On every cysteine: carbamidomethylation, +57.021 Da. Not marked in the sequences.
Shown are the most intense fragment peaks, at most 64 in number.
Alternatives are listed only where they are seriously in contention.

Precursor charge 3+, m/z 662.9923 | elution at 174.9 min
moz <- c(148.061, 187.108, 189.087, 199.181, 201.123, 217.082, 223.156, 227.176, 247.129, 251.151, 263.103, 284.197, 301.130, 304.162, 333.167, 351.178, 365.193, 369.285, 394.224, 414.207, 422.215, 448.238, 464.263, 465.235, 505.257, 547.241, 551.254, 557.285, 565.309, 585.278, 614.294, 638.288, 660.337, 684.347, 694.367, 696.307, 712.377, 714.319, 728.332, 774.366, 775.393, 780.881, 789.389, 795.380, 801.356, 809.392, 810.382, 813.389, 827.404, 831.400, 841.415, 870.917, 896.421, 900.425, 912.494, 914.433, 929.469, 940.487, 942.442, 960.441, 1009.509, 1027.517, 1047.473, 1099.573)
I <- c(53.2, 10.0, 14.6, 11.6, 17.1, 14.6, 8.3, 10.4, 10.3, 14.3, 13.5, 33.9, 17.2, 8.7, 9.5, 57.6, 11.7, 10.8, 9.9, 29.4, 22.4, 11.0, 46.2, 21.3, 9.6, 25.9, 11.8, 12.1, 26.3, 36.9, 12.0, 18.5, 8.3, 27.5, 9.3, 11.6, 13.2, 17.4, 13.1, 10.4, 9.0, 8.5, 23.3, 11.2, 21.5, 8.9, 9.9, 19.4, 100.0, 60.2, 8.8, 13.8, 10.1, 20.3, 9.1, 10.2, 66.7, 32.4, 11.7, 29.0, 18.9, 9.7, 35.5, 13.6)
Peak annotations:
| m/z | ion |
|---|---|
| 148.061 | y1 +E |
| 247.129 | y2 +V |
| 660.337 | y5 +LHY |
| 831.400 | y7 +GN |
| 960.441 | y8 +E |
| 1047.473 | y9 +S |
| 351.178 | b3 +VNH |
| 464.263 | b4 +I |
| 565.309 | b5 +T |
| 712.377 | b6 +F |
| 827.404 | b7 +D |
| 414.207 | b7²⁺ |
| 940.487 | b8 +L |
| 1027.517 | b9 +S |
| 789.389 | b14²⁺ |
| 870.917 | b15²⁺ +Y |
| 813.389 | y7-H2O |
| 333.167 | b3-H2O |
| 694.367 | b6-H2O |
| 809.392 | b7-H2O |
| 810.382 | b7-NH3 |
| 1009.509 | b9-H2O |
| 505.257 | b9-H2O²⁺ |
| 780.881 | b14-NH3²⁺ |
| 912.494 | a8 |
| 189.087 | int. SE-CO |
| 201.123 | int. LS |
| 217.082 | int. SE |
| 223.156 | int. HI-CO |
| 251.151 | int. HI |
| 263.103 | int. FD |
| 301.130 | int. HY |
| 365.193 | int. NHI |
| 422.215 | int. GNLH |
Possible peptides:
- VNHITFDLSEGNLHYVE 99%
Mods: none; Elemental formula: C89H131N23O29; Calculated mass: 1985.9483 Da; Matched intensity: 61%; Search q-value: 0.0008; Precursor neutral mass: 1985.955 Da; Specificity: one end was not made by the enzyme; Stretches of unproven order: V1-H3, G11-N12, L13-H14

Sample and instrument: The protease used was trypsin. The fragmentation method was HCD, and the measurements were made on Q Exactive.